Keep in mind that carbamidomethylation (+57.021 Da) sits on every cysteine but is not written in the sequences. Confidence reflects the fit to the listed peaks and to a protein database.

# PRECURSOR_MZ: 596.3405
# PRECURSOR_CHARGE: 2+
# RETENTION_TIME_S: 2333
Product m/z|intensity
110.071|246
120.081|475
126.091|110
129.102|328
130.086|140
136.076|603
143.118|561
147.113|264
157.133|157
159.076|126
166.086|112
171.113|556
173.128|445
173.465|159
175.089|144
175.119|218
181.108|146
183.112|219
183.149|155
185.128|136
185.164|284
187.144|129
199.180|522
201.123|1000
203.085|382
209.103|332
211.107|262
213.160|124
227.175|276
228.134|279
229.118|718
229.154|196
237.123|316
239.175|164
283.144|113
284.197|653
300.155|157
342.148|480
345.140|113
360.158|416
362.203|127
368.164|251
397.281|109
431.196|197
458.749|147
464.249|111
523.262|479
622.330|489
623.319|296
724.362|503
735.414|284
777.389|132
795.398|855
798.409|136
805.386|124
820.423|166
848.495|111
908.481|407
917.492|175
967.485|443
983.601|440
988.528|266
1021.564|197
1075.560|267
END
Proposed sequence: AVLLATGGFGASK (low) / AVILATGGFGASK (low)
Leucine and isoleucine cannot be told apart here.
Precursor neutral mass: 1190.666 Da
Ion assignments for the leading candidate: y1 (147.113) | y4 (362.203) | y7 (623.319) | y8 (724.362) | y9 (795.398) | y10 (908.481) | y11 (1021.564) | b2 (171.113) | b3 (284.197) | b4 (397.281) | y1-H2O (129.102) | y1-NH3 (130.086) | y9-H2O (777.389) | a2 (143.118) | imm(F) (120.081)

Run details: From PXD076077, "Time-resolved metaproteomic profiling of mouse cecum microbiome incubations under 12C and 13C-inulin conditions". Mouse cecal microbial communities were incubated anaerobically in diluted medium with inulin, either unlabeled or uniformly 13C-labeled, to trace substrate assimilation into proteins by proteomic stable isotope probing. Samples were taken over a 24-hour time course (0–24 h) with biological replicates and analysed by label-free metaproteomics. Cleavage enzyme: trypsin. Setup: Orbitrap Fusion, HCD.